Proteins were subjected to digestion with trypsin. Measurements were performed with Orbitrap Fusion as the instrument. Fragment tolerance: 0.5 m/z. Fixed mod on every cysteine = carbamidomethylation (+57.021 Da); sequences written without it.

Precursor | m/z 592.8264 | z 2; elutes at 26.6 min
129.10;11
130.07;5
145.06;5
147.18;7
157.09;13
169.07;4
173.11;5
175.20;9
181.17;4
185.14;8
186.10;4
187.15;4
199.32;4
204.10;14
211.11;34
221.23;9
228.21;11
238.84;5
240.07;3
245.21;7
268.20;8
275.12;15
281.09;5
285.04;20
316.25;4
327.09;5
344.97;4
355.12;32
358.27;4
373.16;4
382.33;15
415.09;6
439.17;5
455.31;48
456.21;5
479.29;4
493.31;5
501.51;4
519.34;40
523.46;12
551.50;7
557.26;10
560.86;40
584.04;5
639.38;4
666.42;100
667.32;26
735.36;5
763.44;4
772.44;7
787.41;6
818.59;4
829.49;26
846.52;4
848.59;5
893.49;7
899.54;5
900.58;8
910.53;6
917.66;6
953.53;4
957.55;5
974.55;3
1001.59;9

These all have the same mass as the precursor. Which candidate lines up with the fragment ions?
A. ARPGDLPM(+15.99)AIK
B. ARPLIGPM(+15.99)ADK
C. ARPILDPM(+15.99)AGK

Answer: C
Per candidate, the matched b and y ions number 8 for A, 7 for B and 14 for C.

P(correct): 99%
Peak annotations: 129.10 is y1-H2O | 147.18 is y1 | 204.10 is y2 | 211.11 is b2-NH3 | 228.21 is b2 | 275.12 is y3 | 382.33 is b7²⁺ | 519.34 is y5 | 523.46 is a5 | 551.50 is b5 | 557.26 is y10²⁺ | 666.42 is b6 | 667.32 is b6 M+1 | 763.44 is b7 | 893.49 is b8-NH3 | 910.53 is b8 | 957.55 is y9